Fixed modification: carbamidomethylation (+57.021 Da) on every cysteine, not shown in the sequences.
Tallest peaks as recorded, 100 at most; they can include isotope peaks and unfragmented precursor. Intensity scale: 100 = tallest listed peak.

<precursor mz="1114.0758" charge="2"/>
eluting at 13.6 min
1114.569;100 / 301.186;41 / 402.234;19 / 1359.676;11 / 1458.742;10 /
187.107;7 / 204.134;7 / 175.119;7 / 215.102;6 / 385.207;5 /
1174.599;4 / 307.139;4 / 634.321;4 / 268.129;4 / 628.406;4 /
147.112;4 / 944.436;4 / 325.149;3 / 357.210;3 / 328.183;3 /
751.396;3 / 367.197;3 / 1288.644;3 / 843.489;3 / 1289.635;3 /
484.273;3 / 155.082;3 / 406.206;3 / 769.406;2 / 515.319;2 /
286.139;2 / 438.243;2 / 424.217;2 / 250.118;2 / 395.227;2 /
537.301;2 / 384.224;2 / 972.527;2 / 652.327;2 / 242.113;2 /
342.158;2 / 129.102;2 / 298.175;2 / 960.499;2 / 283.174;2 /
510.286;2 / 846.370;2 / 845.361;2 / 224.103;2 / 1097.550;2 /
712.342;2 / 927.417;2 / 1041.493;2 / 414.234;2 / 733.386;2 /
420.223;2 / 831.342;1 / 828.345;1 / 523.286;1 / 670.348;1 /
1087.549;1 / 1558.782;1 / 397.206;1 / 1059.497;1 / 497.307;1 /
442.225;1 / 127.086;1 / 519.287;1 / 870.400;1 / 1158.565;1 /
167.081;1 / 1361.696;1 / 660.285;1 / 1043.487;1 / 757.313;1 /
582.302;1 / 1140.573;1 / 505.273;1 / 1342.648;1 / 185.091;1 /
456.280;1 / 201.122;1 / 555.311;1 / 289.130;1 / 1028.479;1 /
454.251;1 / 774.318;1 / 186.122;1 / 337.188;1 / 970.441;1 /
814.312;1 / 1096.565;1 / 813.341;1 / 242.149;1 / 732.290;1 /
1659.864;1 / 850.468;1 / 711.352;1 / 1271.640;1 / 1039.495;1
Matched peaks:
- int. GP-CO, 127.086
- y1-H2O, 129.102
- y1, 147.112
- int. GP, 155.082
- int. PS-H2O, 167.081
- int. PS, 185.091
- y2-H2O, 186.122
- a2, 187.107
- int. TV, 201.122
- y2, 204.134
- b2, 215.102
- int. GPS-H2O, 224.103
- int. GPS, 242.113
- int. QL, 242.149
- int. PST-H2O, 268.129
- y3-H2O, 283.174
- int. PST, 286.139
- y3, 301.186
- b3, 328.183
- a4, 357.210
- b4-H2O, 367.197
- y4-H2O, 384.224
- b4, 385.207
- y4, 402.234
- int. QLLT, 456.280
- int. PSTVV, 484.273
- y5-H2O, 497.307
- y5, 515.319
- int. PSTVVA, 555.311
- y6, 628.406
- b7-H2O, 652.327
- b7, 670.348
- b8-H2O, 751.396
- b8, 769.406
- y8, 843.489
- b9-H2O, 850.468
- y9, 972.527
- y10, 1087.549
- b12, 1140.573
- y11, 1174.599
- y12, 1288.644
- y13-NH3, 1342.648
- y13, 1359.676
- y14, 1458.742
Sequences that fit:
- DVLGPSTVVANSDESQLLTPGK (99%)
Modified residues: none
Chemical formula: C95H159N25O36
Explained intensity: 48%
Backbone bonds with an ion: 17 of 21
Residues the ladder does not order: D1-V2, P5-T7, S15-Q16

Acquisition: Enzymatic digestion was performed using trypsin. The instrument in this experiment was Orbitrap Fusion Lumos.